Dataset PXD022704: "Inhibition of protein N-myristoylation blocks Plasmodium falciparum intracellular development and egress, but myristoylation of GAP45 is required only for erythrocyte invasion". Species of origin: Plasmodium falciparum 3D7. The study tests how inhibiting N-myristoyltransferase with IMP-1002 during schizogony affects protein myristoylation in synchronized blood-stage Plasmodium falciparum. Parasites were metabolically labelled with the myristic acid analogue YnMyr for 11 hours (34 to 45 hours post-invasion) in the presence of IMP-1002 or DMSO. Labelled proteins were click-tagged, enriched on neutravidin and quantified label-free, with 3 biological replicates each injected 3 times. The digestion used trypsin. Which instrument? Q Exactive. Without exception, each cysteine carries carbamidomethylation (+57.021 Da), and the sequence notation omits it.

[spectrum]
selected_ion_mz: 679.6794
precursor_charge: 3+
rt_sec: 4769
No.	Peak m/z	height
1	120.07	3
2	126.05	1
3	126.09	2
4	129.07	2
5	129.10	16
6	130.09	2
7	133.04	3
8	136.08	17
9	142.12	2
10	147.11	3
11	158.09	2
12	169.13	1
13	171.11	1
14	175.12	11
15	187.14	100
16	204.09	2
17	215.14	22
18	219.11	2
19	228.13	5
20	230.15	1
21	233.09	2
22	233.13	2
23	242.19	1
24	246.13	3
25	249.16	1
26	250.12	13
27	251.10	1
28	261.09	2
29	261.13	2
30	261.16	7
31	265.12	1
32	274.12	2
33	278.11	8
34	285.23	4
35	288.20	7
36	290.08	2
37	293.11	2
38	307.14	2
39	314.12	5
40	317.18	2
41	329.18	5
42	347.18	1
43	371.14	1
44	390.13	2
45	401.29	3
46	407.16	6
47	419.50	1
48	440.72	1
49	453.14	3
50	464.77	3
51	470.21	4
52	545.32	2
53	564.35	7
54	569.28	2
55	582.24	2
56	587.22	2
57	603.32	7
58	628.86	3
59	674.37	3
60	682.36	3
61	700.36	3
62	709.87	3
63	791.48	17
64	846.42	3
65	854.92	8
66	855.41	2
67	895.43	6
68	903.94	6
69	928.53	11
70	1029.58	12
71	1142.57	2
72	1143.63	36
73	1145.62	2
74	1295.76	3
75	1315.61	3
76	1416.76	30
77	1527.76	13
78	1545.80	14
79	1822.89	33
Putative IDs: {"TLNYECINTHLNYLLR": 0.99}
PTMs: only the fixed ones | Theoretical neutral mass: 2036.0149 Da | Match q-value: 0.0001 | Taxon: Plasmodium falciparum
Annotated peaks:
- y1+, 175.12
- y2+, 288.20
- y3+, 401.29
- y4+, 564.35
- y6+, 791.48
- y7+, 928.53
- y7++, 464.77
- y8+, 1029.58
- y9+, 1143.63
- y10++, 628.86
- y11+, 1416.76
- y12+, 1545.80
- y13++, 854.92
- y14+, 1822.89
- b2+, 215.14
- b3+, 329.18
- y1-NH3+, 158.09
- y11-NH3++, 700.36
- y12-H2O+, 1527.76
- y13-NH3++, 846.42
- a2+, 187.14
- LN internal, 228.13
- CI-CO internal, 246.13
- NY-CO internal, 250.12
- YE-CO internal, 265.12
- CI internal, 274.12
- NY internal, 278.11
- EC internal, 290.08
- YE internal, 293.11
- NYE internal, 407.16
- YEC internal, 453.14
- immonium C(cam), 133.04
- immonium Y, 136.08